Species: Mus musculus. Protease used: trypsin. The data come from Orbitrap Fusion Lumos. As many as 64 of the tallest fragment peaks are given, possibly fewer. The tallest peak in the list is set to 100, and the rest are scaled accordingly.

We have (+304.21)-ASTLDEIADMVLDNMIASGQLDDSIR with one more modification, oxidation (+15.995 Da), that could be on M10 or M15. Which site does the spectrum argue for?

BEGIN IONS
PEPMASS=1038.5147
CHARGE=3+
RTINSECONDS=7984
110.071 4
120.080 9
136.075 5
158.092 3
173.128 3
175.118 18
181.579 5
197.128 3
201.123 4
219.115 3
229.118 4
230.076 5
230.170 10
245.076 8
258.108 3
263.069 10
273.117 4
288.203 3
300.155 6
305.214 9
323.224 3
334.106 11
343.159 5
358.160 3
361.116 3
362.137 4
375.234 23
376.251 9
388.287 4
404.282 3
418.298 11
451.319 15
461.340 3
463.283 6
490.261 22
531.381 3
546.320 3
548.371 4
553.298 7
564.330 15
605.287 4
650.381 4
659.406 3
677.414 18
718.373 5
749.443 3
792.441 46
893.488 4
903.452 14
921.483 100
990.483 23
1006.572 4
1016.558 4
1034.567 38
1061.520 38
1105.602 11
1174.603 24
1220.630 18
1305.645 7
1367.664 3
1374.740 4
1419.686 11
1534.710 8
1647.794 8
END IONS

(+304.21)-ASTLDEIADM(+15.99)VLDNMIASGQLDDSIR, with M10 as the site. The ion evidence from y13 at 1419.686, y14 at 1534.710 and y15 at 1647.794 matches a modified M10 and not a modification on M15.

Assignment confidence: secure, 99%
Peak labels:
175.118,y1
288.203,y2
375.234,y3
490.261,y4
605.287,y5
718.373,y6
903.452,y8
990.483,y9
1061.520,y10
1174.603,y11
1305.645,y12
1419.686,y13
1534.710,y14
1647.794,y15
376.251,b1
463.283,b2
564.330,b3
677.414,b4
792.441,b5
921.483,b6
1034.567,b7
1105.602,b8
1220.630,b9
1367.664,b10
158.092,y1-17
546.320,b3-18
659.406,b4-18
1016.558,b7-18
893.488,a6
1006.572,a7
173.128,internal-SI-28
201.123,internal-SI
229.118,internal-LD
230.076,internal-DN
245.076,internal-DE
263.069,internal-DM(+15.99)
273.117,internal-SGQ
300.155,internal-IAD
334.106,internal-ADM(+15.99)
343.159,internal-LDN
358.160,internal-LDE
361.116,internal-DNM
362.137,internal-DM(+15.99)V
305.214,tag ion